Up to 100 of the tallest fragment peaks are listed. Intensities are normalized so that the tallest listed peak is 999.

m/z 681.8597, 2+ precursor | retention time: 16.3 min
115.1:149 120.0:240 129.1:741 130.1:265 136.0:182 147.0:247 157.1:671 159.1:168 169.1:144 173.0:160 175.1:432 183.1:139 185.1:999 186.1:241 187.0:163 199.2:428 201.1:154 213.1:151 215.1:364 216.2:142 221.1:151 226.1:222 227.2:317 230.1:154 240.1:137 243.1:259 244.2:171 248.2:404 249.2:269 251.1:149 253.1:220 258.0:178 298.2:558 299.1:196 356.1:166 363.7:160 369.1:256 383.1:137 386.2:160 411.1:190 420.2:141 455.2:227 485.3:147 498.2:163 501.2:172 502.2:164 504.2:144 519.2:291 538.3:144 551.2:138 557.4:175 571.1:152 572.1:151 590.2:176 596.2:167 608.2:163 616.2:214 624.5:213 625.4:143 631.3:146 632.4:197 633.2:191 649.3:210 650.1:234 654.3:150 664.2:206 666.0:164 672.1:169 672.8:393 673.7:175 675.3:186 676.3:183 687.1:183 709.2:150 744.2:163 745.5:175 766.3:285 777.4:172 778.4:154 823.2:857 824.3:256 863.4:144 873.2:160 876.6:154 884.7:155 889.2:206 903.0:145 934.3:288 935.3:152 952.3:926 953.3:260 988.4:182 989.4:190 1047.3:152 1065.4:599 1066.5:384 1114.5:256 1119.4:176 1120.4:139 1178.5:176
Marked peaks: 185.1: b2; 952.3: y10; 823.2: y9; 129.1: y1-H2O; 157.1: a2; 1065.4: y11; 298.2: b3; 248.2: y2; 672.8: precursor-H2O++; 1066.5: y11 isotope; 934.3: y10-H2O; 766.3: y8; 953.3: y10 isotope; 824.3: y9 isotope; 147.0: y1; 1178.5: y12; 608.2: y6; 709.2: y7; 654.3: b7; 504.2: y5-NH3; 420.2: y4
Best match: AIIIEGGTSTGDTK
Estimated confidence: secure, 99%
PTMs: none; Error: +0.7 ppm; Share of listed intensity explained: 37%; Bonds covered: 10 of 13; Order not shown by the fragments: A1-I2, S9-T10, G11-D12

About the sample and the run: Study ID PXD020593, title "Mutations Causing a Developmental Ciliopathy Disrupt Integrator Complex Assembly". Organisms in this study: Drosophila melanogaster and Homo sapiens. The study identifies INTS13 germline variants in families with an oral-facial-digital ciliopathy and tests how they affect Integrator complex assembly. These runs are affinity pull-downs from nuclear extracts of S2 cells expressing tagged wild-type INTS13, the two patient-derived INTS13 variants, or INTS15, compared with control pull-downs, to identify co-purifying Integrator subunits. Sample conditions: strain: S2. The sample was digested using trypsin. Instrument used: Orbitrap Fusion. The fragment scans are low resolution (about ±0.5 m/z).